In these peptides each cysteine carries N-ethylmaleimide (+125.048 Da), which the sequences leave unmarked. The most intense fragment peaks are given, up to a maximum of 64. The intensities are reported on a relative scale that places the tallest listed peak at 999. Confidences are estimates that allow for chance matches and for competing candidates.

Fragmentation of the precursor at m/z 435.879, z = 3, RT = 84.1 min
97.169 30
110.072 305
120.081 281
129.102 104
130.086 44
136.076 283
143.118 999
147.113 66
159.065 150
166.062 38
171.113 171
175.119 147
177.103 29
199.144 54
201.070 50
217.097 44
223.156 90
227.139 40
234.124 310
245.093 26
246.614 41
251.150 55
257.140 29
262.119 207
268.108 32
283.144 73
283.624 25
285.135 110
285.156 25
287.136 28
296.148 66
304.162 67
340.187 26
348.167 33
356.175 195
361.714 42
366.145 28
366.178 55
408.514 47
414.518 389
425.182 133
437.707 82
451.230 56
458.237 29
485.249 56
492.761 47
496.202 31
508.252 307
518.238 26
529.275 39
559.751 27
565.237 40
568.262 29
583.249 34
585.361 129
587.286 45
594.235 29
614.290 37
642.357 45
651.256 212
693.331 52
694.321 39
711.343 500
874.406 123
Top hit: GINFYPESNHK - firm
PTMs: none
Elemental formula: C59H84N16O18
Intensity explained: 59%
Cleavages seen: 7 of 10
Source protein: Kazachoc, isoform G (kcc, A0A0B4LGD3)
Protein's organism: Drosophila melanogaster
Measured neutral mass: 1304.615 Da
Peak identities: 143.12 a2 | 711.34 y6 | 234.12 y4-H2O^2+ | 110.07 H immonium | 136.08 Y immonium | 120.08 F immonium | 262.12 NF internal | 356.18 y6^2+ | 171.11 b2 | 425.18 NFY internal | 874.41 y7 | 129.10 y1-H2O | 437.71 y7^2+ | 147.11 y1 | 485.25 y4 | 693.33 y6-H2O | 130.09 y1-NH3 | 565.24 PESNH internal | 694.32 y6-NH3 | 614.29 y5 | 568.26 y9^2+ | 559.75 y9-NH3^2+ | 285.16 b3
Probable co-eluting peptide: HIDCGM[+15.9949]GFER/3 at m/z 435.85, with 175.12 y1 | 251.15 b2 | 304.16 y2 | 366.18 b3 | 451.23 y3 | 508.25 y4 | 594.24 b4 | 651.26 b5

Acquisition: Sampled organism(s): Drosophila melanogaster. The sample: strain: S2R+; material: cells; genotype: control knockdown (lacZ dsRNA). The peptides result from digestion with trypsin. Fragmentation by HCD; spectra measured on Q Exactive Plus.